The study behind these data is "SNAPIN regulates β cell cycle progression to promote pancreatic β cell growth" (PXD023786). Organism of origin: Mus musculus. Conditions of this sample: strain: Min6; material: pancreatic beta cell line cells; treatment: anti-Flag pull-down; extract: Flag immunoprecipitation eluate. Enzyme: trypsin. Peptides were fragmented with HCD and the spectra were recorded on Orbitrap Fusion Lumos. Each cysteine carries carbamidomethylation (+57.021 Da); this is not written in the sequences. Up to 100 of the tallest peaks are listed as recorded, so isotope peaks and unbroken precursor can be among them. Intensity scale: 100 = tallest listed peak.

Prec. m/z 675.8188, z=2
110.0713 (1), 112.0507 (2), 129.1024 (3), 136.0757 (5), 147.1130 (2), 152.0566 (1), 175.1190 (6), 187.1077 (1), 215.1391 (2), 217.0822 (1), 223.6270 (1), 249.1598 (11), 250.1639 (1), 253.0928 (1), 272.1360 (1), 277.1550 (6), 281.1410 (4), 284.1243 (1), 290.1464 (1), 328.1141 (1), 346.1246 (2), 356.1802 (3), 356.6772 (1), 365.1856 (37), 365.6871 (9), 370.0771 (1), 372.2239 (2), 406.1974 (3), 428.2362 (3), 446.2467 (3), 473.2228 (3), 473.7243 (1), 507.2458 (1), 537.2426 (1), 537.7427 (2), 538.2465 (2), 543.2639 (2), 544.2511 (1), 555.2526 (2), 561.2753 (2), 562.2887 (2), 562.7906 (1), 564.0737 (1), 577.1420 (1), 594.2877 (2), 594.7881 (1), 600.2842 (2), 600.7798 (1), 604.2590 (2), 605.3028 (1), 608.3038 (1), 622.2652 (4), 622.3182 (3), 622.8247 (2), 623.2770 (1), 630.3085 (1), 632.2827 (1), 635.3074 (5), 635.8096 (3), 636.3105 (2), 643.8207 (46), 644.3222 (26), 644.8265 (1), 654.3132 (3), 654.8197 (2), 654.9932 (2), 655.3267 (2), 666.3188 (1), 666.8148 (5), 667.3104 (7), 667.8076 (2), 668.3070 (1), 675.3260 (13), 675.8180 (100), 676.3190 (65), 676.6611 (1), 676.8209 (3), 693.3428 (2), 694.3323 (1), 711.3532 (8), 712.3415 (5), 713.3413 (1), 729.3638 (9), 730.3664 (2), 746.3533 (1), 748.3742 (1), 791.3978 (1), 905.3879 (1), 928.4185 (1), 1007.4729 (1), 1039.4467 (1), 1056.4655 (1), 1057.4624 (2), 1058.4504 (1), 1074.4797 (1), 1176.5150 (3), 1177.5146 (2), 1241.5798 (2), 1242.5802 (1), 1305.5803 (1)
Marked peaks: y1 = 175.1190, y2 = 290.1464, y3 = 446.2467, y4 = 561.2753, y6 = 729.3638, y6++ = 365.1856, y8++ = 473.2228, y9 = 1074.4797, y9++ = 537.7427, y10++ = 594.2877, b2 = 277.1550, b3 = 406.1974, b4 = 507.2458, b8 = 905.3879, b10 = 1176.5150, y2-H2O = 272.1360, y3-H2O = 428.2362, y4-H2O = 543.2639, y4-NH3 = 544.2511, y6-H2O = 711.3532, y6-NH3 = 712.3415, y6-H2O++ = 356.1802, y8-NH3 = 928.4185, y9-H2O = 1056.4655, y9-NH3 = 1057.4624, b5-H2O = 604.2590, a2 = 249.1598, p-H2O++ = 666.8148, p-NH3++ = 667.3104, p++ = 675.8180, int. TD = 217.0822, int. DPA = 284.1243, int. ETD-H2O = 328.1141, int. ETD = 346.1246, int. PAN(+0.98)RD = 555.2526, immonium Y = 136.0757, a2 isotope = 250.1639, y6++ isotope = 365.6871, y8++ isotope = 473.7243, y9++ isotope = 538.2465, y10++ isotope = 594.7881, p-NH3++ isotope = 667.8076, p-NH3++ 2nd isotope = 668.3070, p++ isotope = 676.3190, p++ 2nd isotope = 676.8209, y6-NH3 isotope = 713.3413, y6 isotope = 730.3664, b10 isotope = 1177.5146
Sequence: YIETDPAN(+0.98)RDR
Estimated confidence: secure, 99%
Formula: C56H87N17O22 | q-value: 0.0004 | Stretches of unproven order: P6-A7